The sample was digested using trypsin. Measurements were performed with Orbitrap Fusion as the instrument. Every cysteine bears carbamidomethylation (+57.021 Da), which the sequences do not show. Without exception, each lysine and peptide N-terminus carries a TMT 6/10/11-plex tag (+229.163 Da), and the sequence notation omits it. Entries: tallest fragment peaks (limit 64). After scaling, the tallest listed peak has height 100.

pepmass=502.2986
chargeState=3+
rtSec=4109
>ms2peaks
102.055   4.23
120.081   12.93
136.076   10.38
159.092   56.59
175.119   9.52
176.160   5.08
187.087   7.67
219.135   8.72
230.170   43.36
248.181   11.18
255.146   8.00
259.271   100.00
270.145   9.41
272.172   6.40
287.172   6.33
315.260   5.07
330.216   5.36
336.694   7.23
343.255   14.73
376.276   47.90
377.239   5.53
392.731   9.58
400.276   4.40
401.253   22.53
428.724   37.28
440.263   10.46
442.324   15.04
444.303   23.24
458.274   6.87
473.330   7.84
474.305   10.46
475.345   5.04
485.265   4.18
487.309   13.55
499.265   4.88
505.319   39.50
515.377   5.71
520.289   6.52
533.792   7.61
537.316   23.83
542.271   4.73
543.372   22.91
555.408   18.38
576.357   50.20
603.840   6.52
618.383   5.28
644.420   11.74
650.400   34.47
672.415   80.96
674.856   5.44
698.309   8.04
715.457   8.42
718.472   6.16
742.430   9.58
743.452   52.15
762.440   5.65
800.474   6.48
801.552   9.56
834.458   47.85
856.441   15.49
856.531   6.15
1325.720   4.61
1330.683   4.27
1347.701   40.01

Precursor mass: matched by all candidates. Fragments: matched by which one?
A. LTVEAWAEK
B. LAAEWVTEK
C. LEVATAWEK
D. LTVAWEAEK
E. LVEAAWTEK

(A)

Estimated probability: 0.99
Ion assignments:
102.06 immonium E
159.09 immonium W
230.17 tag ion
315.26 a1
343.26 b1
376.28 y1
444.30 b2
487.31 y2-H2O
505.32 y2
515.38 a3
543.37 b3
576.36 y3
644.42 a4
672.42 b4
715.46 a5
743.45 b5
762.44 y4